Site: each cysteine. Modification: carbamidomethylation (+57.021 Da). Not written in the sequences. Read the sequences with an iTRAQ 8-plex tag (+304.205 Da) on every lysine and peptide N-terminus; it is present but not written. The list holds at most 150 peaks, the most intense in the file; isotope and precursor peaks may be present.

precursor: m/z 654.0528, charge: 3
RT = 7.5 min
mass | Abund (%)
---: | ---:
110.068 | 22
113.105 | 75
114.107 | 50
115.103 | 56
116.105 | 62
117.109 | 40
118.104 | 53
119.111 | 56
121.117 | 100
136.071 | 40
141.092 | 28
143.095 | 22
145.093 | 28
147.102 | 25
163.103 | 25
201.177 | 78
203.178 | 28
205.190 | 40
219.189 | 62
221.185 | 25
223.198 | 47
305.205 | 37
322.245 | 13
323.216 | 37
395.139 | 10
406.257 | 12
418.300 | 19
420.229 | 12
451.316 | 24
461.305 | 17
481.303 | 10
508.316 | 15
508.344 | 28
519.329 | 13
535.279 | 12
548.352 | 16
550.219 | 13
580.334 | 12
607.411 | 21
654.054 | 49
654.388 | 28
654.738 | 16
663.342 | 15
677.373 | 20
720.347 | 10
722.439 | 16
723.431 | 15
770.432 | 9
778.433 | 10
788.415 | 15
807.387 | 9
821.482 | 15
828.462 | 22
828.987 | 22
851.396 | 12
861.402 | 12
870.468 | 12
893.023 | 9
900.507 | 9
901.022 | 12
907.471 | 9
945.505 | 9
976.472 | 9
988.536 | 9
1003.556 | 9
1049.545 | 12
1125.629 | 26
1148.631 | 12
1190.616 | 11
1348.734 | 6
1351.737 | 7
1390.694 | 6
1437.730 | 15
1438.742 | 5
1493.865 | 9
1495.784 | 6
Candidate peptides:
1. TGKDDIDVGK (90%)
Calculated monoisotopic mass: 1959.1405 Da
Mass error: -2.0 ppm
Backbone bonds with an ion: 6 of 9
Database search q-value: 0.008
Protein match: Peptidase C14 caspase domain-containing protein (Ahy_B01g056446, A0A445AYU9)
Annotated peaks: 451.32 = y1, 508.34 = y2, 607.41 = y3, 722.44 = y4, 406.26 = b1, 1125.63 = b5, 677.37 = b7(2+), 654.05 = p(3+), 113.11 = tag reporter, 114.11 = tag reporter, 115.10 = tag reporter, 116.11 = tag reporter, 117.11 = tag reporter, 118.10 = tag reporter, 119.11 = tag reporter, 121.12 = tag reporter, 654.39 = p(3+) iso1

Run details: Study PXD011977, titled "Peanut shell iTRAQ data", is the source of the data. This sample is of Arachis hypogaea origin. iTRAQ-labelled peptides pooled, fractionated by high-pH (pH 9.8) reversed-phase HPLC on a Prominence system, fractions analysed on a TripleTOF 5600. The sample: run type: fraction series; material: shell; extract: high-pH reversed-phase peptide fraction; itraq channels: mixed treatment conditions. enzyme=trypsin. Spectra were acquired on TripleTOF 5600.